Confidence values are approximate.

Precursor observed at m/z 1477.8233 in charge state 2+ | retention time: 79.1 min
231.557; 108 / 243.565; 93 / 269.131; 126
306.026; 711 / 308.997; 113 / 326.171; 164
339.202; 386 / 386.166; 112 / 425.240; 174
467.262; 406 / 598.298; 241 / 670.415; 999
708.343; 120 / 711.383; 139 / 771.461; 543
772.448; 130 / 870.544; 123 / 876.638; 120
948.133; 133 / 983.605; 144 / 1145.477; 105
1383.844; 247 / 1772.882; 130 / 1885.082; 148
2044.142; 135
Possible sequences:
* VTPLQQMLASC[+57.0215]TGAILTSVIVTPLDVVK - about even
Precursor neutral mass: 2953.632 Da
Fragment annotation: y6 (670.415), y7 (771.461), int. PLQQ (467.262), int. PLQ (339.202), y13 (1383.844), int. PLQQM (598.298), int. PLDV (425.240), int. PLD (326.171), y9 (983.605), int. PLQQML (711.383), y20 (2044.142)

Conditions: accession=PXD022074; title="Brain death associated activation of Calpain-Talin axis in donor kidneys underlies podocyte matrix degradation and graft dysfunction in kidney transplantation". Origin (species): Homo sapiens. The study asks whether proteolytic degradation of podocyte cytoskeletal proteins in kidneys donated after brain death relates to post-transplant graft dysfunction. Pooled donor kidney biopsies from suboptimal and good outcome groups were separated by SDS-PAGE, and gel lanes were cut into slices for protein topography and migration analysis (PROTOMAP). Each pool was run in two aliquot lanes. The protease used was trypsin. The experiment used Q Exactive HF as its mass spectrometer.